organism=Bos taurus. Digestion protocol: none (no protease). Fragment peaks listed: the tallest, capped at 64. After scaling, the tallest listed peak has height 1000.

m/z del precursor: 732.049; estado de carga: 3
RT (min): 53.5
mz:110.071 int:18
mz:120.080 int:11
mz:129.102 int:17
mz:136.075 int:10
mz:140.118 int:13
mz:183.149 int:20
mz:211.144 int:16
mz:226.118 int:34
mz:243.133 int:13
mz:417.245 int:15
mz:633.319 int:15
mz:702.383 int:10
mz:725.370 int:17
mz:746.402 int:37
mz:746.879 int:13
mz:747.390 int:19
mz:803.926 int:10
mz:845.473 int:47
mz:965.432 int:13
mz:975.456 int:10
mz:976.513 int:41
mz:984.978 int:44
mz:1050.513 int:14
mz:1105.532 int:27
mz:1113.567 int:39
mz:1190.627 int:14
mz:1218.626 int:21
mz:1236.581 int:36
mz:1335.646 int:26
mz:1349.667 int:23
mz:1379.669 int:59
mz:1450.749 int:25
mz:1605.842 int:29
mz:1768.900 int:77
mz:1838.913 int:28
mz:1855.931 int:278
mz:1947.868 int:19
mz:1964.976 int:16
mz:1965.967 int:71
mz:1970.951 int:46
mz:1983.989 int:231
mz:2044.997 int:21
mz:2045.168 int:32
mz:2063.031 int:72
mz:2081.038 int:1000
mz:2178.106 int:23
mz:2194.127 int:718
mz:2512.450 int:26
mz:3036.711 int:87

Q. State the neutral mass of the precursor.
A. 2193.125 Da = 3 × (m/z − 1.00728).

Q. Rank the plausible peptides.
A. LPQSYLIHEHMVITDRIE, probability 0.99

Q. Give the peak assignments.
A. 2081.038 is y_17 | 2194.127 is prec | 1855.931 is y_15 | 1983.989 is y_16 | 1768.900 is y_14 | 2063.031 is y_17-H2O | 1965.967 is y_16-H2O | 1379.669 is y_11 | 845.473 is y_7 | 976.513 is y_8 | 1113.567 is y_9 | 746.402 is y_6 | 226.118 is internal PQ | 1605.842 is y_13 | 1838.913 is y_15-NH3 | 1349.667 is b_11 | 1218.626 is b_10 | 183.149 is a_2 | 110.071 is imm. H | 211.144 is b_2 | 633.319 is y_5 | 417.245 is y_3 | 1190.627 is a_10 | 746.879 is y_12 2+ | 243.133 is y_2-H2O | 136.075 is imm. Y | 702.383 is b_6

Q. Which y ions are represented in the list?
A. y3, y5, y6, y7, y8, y9, y11, y12, y13, y14, y15, y16 and y17.